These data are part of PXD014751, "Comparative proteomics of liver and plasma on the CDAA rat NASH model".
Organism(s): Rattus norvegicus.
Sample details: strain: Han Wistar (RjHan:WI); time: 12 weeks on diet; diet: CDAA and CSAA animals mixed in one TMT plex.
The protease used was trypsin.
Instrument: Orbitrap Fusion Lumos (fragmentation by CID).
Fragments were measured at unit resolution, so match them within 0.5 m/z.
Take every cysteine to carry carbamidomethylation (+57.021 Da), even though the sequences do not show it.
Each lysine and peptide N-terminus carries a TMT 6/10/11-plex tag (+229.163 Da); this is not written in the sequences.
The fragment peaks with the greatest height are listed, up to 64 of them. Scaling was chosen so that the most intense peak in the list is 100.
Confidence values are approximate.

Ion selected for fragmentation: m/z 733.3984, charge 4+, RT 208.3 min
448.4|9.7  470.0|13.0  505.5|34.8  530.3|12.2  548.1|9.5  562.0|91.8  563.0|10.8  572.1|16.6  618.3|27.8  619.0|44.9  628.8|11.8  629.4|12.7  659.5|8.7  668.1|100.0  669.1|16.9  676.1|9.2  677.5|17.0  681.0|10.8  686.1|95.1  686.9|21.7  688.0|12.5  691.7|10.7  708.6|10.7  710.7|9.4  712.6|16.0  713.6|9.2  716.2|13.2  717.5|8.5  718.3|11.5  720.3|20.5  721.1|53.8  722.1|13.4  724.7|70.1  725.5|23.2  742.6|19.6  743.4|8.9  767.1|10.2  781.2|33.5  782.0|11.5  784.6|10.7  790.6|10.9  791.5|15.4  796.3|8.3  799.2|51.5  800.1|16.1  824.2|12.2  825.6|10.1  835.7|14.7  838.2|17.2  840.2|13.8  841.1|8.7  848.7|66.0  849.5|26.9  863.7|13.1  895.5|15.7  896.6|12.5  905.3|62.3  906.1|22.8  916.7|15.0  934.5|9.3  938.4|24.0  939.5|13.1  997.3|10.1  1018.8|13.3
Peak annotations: y10 938.4; y13^2+ +NGF 628.8; y14^2+ +N 686.1; y15^2+ +L 742.6; y16^2+ +L 799.2; y17^2+ +V 848.7; y18^2+ +I 905.3; y20^2+ +NI 1018.8; b6 796.3; b7^2+ +V 448.4; b8^2+ +N 505.5; b9^2+ +I 562.0; b11^2+ +IV 668.1; b12^2+ +L 724.7; b13^2+ +L 781.2; b14^2+ +N 838.2; b17^2+ +NGF 997.3; y10 isotope 939.5
Proposed peptide: DHGGSIVNIIVLLNNGFPTAAHSGAAR (high)
Modified residues: only the fixed ones
Share of listed intensity explained: 51%
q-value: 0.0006
From protein: Peroxisomal trans-2-enoyl-CoA reductase (Pecr, Q9WVK3)
Measured neutral mass: 2929.564 Da
Residues the ladder does not order: D1-I6, N15-F17, P18-R27